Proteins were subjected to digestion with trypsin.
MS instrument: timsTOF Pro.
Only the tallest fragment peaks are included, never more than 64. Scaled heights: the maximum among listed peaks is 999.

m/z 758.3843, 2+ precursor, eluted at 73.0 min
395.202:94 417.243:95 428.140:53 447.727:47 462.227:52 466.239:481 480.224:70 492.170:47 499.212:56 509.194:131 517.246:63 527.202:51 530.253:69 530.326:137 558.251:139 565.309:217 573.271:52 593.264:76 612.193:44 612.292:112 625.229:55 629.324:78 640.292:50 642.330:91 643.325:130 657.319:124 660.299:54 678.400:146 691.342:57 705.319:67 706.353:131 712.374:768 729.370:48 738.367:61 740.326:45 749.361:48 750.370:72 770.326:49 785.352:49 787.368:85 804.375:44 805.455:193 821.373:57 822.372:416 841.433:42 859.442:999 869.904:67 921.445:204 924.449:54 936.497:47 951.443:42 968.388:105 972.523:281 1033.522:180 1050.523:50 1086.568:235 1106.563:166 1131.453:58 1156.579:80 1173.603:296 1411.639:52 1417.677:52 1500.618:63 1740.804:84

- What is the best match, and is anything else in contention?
  VDQSNLFFVAYGR (99%)

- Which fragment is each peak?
  395.202	y3
466.239	y4
565.309	y5
712.374	y6
859.442	y7
972.523	y8
1086.568	y9
1173.603	y10
657.319	b6
804.375	b7
951.443	b8
1050.523	b9
1156.579	y10-17
642.330	y11-18^2
527.202	b5-17
640.292	b6-17
787.368	b7-17
629.324	a6